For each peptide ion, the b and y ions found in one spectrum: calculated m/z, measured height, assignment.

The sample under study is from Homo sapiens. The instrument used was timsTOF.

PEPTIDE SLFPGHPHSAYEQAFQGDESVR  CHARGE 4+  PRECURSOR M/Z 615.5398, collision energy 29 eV
361.219 30 y3
395.688 46 y7++
445.245 13 b4
490.262 23 y4
597.788 37 b11++
605.289 16 y5
662.309 31 b12++
662.310 100 y6
726.339 32 b13++
761.857 44 b14++
790.369 44 y7
862.387 36 y15++
937.437 22 y8
985.445 14 b18++
1008.474 17 y9
1136.533 12 y10
1451.670 14 b13

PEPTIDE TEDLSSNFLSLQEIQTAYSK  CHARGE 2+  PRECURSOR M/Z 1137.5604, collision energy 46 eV
234.145 68 y2
346.124 60 b3
397.208 46 y3
459.209 100 b4
468.245 33 y4
546.241 100 b5
569.293 73 y5
633.273 35 b6
697.352 63 y6
747.316 70 b7
810.436 100 y7
894.384 59 b8
939.478 31 y8
1007.468 29 b9
1067.537 58 y9
1094.500 30 b10
1180.621 70 y10
1207.584 48 b11
1267.653 61 y11
1335.643 53 b12
1380.737 35 y12
1577.769 38 b14

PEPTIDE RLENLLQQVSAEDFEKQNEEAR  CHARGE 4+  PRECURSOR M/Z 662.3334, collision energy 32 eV
370.227 59 b6++
399.235 36 b3
502.244 59 y8++
513.278 18 b4
575.778 30 y9++
618.284 41 y5
626.362 59 b5
697.813 65 y11++
733.331 39 y12++
739.446 65 b6
746.343 30 y6
776.847 56 y13++
826.382 74 y14++
867.505 43 b7
874.438 27 y7
890.411 43 y15++
954.440 47 y16++
995.563 100 b8
1094.632 17 b9

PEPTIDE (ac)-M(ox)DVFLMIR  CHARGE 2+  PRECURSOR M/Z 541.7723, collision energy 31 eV
288.203 45 y2
305.080 60 b2
419.243 17 y3
532.328 100 y4
551.217 30 b4
679.396 81 y5
778.464 24 y6
893.491 20 y7

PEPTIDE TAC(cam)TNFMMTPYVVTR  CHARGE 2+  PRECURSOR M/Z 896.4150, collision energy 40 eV
375.235 46 y3
434.170 100 b4
548.213 58 b5
695.282 38 b6
734.420 26 y6
826.322 41 b7
835.467 68 y7
957.363 26 b8
966.508 54 y8
1097.548 30 y9
1244.617 33 y10
1358.660 45 y11
1459.707 23 y12

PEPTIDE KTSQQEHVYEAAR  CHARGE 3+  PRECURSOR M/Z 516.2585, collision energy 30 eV
246.156 33 y2
305.153 33 y5++
317.193 28 y3
420.204 49 b7++
423.217 20 y7++
445.241 29 b4
446.236 34 y4
487.738 49 y8++
551.270 31 b9++
573.299 17 b5
609.299 85 y5
615.791 46 b10++
615.797 35 y10++
651.310 31 b11++
659.313 91 y11++
686.828 33 b12++
702.342 14 b6
708.367 18 y6
709.837 100 y12++
839.401 15 b7
845.426 34 y7
974.469 23 y8
1102.528 21 y9